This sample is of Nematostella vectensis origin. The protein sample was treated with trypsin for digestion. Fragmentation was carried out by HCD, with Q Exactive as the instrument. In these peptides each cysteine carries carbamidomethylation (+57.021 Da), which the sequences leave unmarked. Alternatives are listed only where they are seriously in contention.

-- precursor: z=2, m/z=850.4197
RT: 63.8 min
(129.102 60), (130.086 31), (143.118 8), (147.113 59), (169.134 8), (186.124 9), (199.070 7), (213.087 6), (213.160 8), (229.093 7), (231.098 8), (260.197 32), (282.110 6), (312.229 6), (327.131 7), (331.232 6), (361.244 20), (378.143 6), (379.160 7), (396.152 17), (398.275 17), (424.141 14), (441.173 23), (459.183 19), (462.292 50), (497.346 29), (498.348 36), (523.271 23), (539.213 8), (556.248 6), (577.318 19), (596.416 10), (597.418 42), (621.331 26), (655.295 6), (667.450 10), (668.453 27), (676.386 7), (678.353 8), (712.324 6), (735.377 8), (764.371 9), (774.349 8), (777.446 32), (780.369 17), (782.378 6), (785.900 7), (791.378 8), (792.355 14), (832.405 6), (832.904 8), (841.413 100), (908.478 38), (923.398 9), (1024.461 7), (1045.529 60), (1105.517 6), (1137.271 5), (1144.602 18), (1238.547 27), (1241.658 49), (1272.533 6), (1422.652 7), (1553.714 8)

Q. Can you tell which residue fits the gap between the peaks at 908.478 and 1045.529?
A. Spacing 137.051 -> histidine (H), residue mass 137.059.

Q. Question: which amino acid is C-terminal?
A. K, that is, lysine.

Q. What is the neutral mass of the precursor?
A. Neutral mass = 2 × (m/z − 1.00728) = 1698.825 Da.

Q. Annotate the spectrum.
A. y1 +K 147.11, y2 +L 260.20, y3 +T 361.24, y4 +T 462.29, y5 +D 577.32, y6 +V 676.39, y8 +MT 908.48, y9 +H 1045.53, y9^2 523.27, y10 +V 1144.60, y11 +P 1241.66, y11^2 621.33, y12^2 +N 678.35, y13^2 +N 735.38, y14^2 +T 785.90, b2 +ET 231.10, b4 +NN 459.18, b7 +PVH 792.36, b8 +M 923.40, b9 +T 1024.46, b11 +VD 1238.55, b14 +TTL 1553.71, y1-H2O 129.10, y1-NH3 130.09, b2-H2O 213.09, b3-H2O 327.13, b4-H2O 441.17, b5-NH3 539.21, b7-H2O 774.35, b10-H2O 1105.52, a7 764.37, parent-H2O^2 841.41, internal NN 229.09

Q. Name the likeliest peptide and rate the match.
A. ETNNPVHMTVDTTLK
Chance of being right: 0.99
Alternative assignments: nothing close

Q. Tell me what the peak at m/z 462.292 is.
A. The peak at m/z 462.292 is assigned to y4, which represents the last 4 residues (TTLK), charge 1+.

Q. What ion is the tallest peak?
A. The ion observed at m/z 841.413 is parent-H2O^2. It represents the whole peptide after loss of water.